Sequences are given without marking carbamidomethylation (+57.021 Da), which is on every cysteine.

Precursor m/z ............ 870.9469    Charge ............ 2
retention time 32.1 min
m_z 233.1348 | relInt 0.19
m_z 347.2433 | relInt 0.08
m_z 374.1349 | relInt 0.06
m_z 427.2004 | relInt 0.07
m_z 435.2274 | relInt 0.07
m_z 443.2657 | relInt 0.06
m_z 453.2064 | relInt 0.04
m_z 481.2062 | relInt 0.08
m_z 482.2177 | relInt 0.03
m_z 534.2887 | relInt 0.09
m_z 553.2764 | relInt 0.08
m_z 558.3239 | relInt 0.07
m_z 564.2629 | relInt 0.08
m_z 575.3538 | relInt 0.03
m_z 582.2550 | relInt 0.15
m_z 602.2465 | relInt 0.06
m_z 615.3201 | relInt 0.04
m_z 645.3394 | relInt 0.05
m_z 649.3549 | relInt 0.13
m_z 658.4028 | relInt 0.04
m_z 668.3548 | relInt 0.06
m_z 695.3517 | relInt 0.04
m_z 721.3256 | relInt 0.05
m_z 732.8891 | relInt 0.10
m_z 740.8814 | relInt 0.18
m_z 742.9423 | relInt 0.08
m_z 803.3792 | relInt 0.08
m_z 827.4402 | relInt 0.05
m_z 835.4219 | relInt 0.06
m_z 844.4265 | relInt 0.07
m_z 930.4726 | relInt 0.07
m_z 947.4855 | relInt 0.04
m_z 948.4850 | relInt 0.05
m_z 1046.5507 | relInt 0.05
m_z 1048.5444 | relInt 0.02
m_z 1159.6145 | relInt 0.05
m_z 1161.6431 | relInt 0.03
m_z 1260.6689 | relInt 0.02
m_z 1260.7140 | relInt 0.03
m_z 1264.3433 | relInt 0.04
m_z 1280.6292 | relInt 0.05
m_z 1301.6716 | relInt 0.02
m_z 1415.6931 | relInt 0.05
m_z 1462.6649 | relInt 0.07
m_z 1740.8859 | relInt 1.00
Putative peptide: M[Oxidation]IGYTLVGSNDLDKAK
Confidence: strong
Runners-up: none in contention
Mods: oxidation on M1
Elemental formula: C75H125N19O26S
Calculated monoisotopic mass: 1739.8764 Da
Mass error: +1.6 ppm
Matched intensity: 23%
Bonds covered: 6 of 15
Species: Caulobacter vibrioides
Fragment annotation:
| m/z | ion |
|---|---|
| 233.1348 | a2 |
| 443.2657 | y4-H2O |
| 481.2062 | b4 |
| 582.2550 | b5 |
| 695.3517 | b6 |
| 740.8814 | y14++ |
| 947.4855 | y9 |
| 1046.5507 | y10 |
| 1159.6145 | y11 |
| 1260.6689 | y12 |
| 1280.6292 | b12 |

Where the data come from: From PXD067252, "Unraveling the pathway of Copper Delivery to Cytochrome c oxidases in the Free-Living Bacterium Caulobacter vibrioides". Source organism: Caulobacter vibrioides NA1000. Experimental condition: strain: NA1000; material: whole cells. The protein sample was treated with trypsin for digestion. Run on timsTOF Pro.